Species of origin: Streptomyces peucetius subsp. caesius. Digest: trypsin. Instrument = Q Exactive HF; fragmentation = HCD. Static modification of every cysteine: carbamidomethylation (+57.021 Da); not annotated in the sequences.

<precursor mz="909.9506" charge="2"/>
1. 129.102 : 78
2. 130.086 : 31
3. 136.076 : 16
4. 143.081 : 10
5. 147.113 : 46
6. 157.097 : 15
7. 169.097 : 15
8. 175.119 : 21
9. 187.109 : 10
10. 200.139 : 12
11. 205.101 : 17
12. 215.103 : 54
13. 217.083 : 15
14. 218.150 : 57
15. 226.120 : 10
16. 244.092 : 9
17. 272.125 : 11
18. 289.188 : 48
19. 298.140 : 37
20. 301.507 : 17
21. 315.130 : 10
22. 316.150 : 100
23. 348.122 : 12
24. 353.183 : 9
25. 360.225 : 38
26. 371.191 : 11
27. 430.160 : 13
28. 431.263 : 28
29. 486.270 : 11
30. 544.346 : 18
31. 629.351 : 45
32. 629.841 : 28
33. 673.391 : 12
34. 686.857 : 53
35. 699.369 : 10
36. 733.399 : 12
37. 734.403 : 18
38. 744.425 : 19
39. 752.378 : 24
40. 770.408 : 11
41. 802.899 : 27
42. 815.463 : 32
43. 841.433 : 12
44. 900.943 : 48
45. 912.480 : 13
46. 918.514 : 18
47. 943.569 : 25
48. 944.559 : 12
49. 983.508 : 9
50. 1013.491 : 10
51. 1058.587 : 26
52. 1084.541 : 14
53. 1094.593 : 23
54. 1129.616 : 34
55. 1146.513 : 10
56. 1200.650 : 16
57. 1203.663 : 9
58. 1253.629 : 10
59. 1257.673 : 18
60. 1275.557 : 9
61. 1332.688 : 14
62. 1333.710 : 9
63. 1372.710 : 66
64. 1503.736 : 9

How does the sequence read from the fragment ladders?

Neutral mass 1817.887 Da (precursor m/z 909.9506, 2+).

For the y series, read from the C-terminus and start from water plus a proton (19.018):
y1 147.113: +128.095 = K
y2 218.150: +71.037 = A
y3 289.188: +71.038 = A
y4 360.225: +71.037 = A
y5 431.263: +71.038 = A
y6 544.346: +113.083 = L/I
y7 673.391: +129.045 = E
y8 744.425: +71.034 = A
y9 815.463: +71.038 = A
y11 1058.587: +243.124 = a gap (could be D + K, or R + S, in either order)
y12 1129.616: +71.029 = A
y13 1200.650: +71.034 = A
y14 1257.673: +57.023 = G
y15 1372.710: +115.037 = D
y16 1503.736: +131.026 = M
Difference between MH+ and the last y ion: 315.16 = a stretch of undetermined residues

The b-ion series, read from the N-terminus, with a start of 1.007 (one proton):
b2 215.103: +214.096 = a gap (could be D + V, in either order)
b3 316.150: +101.047 = T
b 1146.513: +830.363 = a stretch of undetermined residues
b 1275.557: +129.044 = E

Sequence with mass gaps: [gap 214.096]TMDGAA[gap 243.124]AAELAAAAK. Read L as L or I.

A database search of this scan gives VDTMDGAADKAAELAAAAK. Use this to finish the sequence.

The gap of 214.096 is VD, calculated 214.095.
The gap of 243.124 is DK, calculated 243.122.
The whole peptide comes to 1817.883 Da, against 1817.887 measured.

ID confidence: confident, 99%
Ions assigned:
316.150  b3
129.102  y1-H2O
1372.710  y15
218.150  y2
215.103  b2
686.857  y15^2
900.943  parent-H2O^2
289.188  y3
147.113  y1
629.351  y14^2
360.225  y4
298.140  b3-H2O
1129.616  y12
815.463  y9
130.086  y1-NH3
431.263  y5
802.899  y17^2
1058.587  y11
752.378  y16^2
744.425  y8
1257.673  y14
544.346  y6
1200.650  y13
217.083  internal DT
673.391  y7
200.139  y2-H2O
348.122  internal DTM
272.125  internal AAE
315.130  internal DGAA
1146.513  b12
187.109  a2
143.081  internal AA
1275.557  b13
244.092  internal DGA
1503.736  y16